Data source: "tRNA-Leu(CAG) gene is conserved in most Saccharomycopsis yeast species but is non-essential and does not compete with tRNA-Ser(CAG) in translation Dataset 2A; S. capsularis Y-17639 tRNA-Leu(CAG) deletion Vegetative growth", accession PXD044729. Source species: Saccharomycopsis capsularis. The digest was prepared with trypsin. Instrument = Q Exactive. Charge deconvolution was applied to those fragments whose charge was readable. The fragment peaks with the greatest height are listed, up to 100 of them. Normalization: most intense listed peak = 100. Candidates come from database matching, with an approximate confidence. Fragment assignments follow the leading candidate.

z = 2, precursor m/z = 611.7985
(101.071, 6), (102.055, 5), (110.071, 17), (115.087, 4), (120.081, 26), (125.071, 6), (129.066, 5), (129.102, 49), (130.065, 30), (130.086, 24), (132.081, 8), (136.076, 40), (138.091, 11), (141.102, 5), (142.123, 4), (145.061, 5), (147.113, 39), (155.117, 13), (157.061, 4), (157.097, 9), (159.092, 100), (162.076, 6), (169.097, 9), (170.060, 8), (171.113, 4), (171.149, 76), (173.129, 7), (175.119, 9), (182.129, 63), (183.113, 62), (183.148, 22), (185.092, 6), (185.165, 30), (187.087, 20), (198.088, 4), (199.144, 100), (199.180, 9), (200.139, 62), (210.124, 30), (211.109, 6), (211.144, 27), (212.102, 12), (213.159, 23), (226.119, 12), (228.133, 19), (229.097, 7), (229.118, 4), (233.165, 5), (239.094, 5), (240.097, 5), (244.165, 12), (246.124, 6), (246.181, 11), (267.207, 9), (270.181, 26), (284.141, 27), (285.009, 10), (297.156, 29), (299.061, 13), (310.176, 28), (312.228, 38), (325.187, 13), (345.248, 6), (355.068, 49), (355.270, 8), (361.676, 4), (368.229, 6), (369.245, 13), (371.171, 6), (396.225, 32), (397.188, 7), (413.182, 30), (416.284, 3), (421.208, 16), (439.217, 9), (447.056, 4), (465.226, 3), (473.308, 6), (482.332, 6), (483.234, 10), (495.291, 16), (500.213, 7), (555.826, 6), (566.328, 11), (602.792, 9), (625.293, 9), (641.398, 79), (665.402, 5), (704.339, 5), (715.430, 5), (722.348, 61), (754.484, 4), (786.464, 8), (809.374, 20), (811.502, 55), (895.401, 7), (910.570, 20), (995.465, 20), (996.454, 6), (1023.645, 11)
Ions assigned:
101.07: a1
102.06: imm. E
129.10: y1-H2O
130.09: y1-NH3
136.08: imm. Y
147.11: y1
159.09: imm. W
200.14: a2
210.12: b2-H2O
211.11: b2-NH3
228.13: b2
310.18: y2
361.68: y5++
371.17: internal WSP
397.19: b3-NH3
413.18: internal PWE
421.21: y3-H2O
439.22: y3
483.23: b4-H2O
500.21: internal SPWE
602.79: precursor-H2O++
625.29: y4
704.34: y5-H2O
722.35: y5
809.37: y6
895.40: b7-H2O
995.47: y7
Rank 1: QVWSPWEYK (99%)
Modified residues: none | Calculated mass: 1221.5819 Da | Precursor error: +0.5 ppm | Explained intensity: 34% | Bonds covered: 7 of 8 | Source protein: Vps62 protein (DASC09_010720, A0AAV5QG47) | Residues: 401-409 | Measured neutral mass: 1221.582 Da | Order not fixed by the main ion series: Q1-V2